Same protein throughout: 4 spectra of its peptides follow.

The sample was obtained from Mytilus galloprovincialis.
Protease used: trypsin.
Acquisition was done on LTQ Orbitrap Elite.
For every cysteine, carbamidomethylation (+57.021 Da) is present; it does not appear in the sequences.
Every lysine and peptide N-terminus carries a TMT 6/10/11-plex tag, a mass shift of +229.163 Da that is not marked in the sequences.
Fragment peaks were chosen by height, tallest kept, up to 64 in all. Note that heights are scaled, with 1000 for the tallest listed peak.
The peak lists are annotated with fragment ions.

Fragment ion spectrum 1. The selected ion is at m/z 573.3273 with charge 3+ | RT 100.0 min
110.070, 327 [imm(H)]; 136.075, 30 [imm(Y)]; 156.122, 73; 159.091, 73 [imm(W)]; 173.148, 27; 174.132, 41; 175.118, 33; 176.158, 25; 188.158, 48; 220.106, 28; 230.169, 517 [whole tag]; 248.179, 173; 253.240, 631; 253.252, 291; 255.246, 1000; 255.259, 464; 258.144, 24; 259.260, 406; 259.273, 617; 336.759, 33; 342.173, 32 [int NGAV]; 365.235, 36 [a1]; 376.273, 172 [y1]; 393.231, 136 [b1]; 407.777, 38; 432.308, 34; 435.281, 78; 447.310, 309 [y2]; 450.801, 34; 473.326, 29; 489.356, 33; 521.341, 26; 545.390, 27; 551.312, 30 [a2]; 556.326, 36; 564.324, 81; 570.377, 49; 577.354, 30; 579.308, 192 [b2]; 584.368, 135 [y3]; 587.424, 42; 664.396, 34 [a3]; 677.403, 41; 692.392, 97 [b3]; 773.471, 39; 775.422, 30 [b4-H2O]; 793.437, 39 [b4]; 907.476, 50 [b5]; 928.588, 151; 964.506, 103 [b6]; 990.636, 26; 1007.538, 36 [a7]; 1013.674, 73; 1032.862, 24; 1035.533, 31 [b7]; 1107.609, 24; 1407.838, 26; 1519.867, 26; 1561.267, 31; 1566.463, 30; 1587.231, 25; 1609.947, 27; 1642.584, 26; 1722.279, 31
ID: YWITNGAVHAK
Est. probability: 0.99

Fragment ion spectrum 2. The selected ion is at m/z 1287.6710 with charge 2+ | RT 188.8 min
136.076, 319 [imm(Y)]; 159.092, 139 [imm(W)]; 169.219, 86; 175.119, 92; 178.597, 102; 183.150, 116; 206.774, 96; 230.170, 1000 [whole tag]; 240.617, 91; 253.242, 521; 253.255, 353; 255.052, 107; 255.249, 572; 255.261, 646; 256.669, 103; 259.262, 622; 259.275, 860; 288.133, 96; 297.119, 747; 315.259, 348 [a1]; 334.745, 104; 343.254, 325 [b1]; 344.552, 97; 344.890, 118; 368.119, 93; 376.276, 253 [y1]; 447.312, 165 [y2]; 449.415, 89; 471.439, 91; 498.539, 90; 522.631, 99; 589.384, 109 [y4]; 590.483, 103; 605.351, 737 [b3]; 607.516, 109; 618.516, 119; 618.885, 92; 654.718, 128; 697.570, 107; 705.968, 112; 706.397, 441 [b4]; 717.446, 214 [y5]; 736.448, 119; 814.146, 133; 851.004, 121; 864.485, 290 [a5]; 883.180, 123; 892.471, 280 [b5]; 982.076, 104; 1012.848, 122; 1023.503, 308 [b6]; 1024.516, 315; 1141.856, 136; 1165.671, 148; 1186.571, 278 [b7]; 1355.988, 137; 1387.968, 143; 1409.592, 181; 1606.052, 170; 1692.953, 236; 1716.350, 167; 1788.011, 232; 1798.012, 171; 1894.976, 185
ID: LFDTWMYQESDLVQAAAK
Est. probability: 0.99

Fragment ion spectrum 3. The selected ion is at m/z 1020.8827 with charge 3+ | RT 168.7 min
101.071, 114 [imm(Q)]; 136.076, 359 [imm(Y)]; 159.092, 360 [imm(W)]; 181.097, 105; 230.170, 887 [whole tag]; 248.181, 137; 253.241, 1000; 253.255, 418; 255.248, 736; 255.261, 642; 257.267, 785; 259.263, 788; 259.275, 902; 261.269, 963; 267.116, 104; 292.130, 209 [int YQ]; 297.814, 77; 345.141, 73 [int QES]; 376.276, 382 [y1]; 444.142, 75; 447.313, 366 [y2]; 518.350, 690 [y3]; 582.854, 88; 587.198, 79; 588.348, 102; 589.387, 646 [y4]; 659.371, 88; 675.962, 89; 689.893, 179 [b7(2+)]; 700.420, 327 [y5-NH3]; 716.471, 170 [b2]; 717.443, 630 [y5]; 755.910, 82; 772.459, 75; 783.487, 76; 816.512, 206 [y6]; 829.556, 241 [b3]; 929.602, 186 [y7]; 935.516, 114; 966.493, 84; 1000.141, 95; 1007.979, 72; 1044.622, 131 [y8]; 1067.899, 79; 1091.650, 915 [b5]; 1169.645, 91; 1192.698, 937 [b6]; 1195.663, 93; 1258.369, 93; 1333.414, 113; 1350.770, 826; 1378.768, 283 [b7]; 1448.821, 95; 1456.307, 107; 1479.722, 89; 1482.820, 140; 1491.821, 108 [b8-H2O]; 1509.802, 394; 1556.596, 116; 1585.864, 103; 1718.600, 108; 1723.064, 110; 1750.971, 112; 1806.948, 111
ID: EKLFDTWMYQESDLVQAAAK
Est. probability: 0.99

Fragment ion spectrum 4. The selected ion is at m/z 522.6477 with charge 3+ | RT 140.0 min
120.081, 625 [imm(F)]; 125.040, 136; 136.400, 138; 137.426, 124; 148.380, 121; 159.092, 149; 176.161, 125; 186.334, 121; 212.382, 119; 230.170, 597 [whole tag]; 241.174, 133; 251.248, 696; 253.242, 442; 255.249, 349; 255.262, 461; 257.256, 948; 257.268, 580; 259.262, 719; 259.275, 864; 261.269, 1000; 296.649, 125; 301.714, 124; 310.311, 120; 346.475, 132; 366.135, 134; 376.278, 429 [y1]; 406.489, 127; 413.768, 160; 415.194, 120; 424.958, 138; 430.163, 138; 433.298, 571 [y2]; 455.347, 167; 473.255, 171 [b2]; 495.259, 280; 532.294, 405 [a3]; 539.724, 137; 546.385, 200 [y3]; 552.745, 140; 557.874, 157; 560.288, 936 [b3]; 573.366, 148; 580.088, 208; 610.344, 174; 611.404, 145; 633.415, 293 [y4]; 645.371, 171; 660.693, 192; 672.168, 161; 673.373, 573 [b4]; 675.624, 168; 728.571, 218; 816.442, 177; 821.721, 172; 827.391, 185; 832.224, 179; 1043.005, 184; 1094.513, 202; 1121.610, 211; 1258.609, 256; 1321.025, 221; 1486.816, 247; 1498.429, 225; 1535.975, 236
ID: ENSLFISLGK
Est. probability: 0.99

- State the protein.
  Acyl-coenzyme A oxidase (MGAL_10B014494, A0A8B6F498).

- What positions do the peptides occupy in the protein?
  YWITNGAVHAK (221-231), ENSLFISLGK (510-519), EKLFDTWMYQESDLVQAAAK (527-546), LFDTWMYQESDLVQAAAK (529-546).

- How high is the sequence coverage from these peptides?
  41/655 residues (6%).